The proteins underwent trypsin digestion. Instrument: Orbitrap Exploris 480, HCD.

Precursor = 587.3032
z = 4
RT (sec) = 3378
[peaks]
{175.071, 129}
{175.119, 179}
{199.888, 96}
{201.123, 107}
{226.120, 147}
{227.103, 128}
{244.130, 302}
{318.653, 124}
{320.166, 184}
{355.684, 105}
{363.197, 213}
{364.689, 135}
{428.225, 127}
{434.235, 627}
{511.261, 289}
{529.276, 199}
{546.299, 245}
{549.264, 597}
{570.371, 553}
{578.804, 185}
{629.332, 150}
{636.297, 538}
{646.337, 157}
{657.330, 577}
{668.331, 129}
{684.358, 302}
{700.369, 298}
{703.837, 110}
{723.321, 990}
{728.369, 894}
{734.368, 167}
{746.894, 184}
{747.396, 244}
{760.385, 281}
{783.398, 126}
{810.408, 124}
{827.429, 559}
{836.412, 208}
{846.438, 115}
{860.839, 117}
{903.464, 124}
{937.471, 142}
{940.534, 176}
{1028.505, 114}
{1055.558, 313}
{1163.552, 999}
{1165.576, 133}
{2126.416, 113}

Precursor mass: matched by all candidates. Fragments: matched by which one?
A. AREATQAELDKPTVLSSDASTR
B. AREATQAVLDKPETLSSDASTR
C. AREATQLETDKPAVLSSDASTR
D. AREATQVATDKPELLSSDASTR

Candidate B, AREATQAVLDKPETLSSDASTR.

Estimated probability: 99%
Fragment ions: 175.071 -> internal-SS | 175.119 -> y1 | 201.123 -> internal-LS | 227.103 -> internal-PE | 244.130 -> internal-DK | 318.653 -> y6 2+ | 320.166 -> b6-H2O 2+ | 355.684 -> b7-H2O 2+ | 363.197 -> y3 | 364.689 -> b7 2+ | 428.225 -> b4 | 434.235 -> y4 | 511.261 -> b5-H2O | 529.276 -> b5 | 549.264 -> y5 | 636.297 -> y6 | 646.337 -> y12 2+ | 657.330 -> b6 | 703.837 -> y13 2+ | 723.321 -> y7 | 728.369 -> b7 | 746.894 -> b14-H2O 2+ | 747.396 -> b14-NH3 2+ | 760.385 -> y14 2+ | 810.408 -> b8-NH3 | 827.429 -> b8 | 836.412 -> y8 | 937.471 -> y9 | 940.534 -> b9 | 1055.558 -> b10 | 1163.552 -> y11